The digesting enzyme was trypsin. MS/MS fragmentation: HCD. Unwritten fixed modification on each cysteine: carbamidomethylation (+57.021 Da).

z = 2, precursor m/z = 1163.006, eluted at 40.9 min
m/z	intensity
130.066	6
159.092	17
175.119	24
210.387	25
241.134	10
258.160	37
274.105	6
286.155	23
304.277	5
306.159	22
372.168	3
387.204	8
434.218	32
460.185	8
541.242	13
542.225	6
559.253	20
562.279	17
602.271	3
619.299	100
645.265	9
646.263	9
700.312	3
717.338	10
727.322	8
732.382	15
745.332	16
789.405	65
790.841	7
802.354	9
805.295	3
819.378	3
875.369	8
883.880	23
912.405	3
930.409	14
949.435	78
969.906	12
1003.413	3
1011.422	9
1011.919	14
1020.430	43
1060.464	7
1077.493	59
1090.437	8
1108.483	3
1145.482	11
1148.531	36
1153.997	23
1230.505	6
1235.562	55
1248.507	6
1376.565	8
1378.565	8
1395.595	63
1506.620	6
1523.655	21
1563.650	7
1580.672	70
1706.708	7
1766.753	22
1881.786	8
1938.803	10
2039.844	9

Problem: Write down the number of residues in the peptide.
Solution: The peptide is 20 residues long.

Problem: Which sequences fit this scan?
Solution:
  WVTGDWGQCSAQCGLGQQMR	0.98

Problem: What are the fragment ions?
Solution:
175.119  y1
306.159  y2
434.218  y3
562.279  y4
619.299  y5
732.382  y6
789.405  y7
949.435  y8
1077.493  y9
1148.531  y10
1235.562  y11
1395.595  y12
1523.655  y13
1580.672  y14
790.841  y14²⁺
1766.753  y15
883.880  y15²⁺
1881.786  y16
1938.803  y17
969.906  y17²⁺
2039.844  y18
1020.430  y18²⁺
286.155  b2
387.204  b3
559.253  b5
745.332  b6
802.354  b7
930.409  b8
1090.437  b9
1248.507  b11
1376.565  b12
1706.708  b15
602.271  y5-NH3
1060.464  y9-NH3
1378.565  y12-NH3
1506.620  y13-NH3
1563.650  y14-NH3
875.369  y15-NH3²⁺
1011.422  y18-H2O²⁺
1011.919  y18-NH3²⁺
541.242  b5-H2O
727.322  b6-H2O
912.405  b8-H2O
1230.505  b11-H2O
258.160  a2
717.338  a6
1153.997  precursor-H2O²⁺
274.105  internal-TGD
372.168  internal-WGQ
460.185  internal-TGDW
159.092  immonium W

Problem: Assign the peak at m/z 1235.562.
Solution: The ion at m/z 1235.562 is y11, corresponding to the last 11 residues (SAQCGLGQQMR), charge 1+.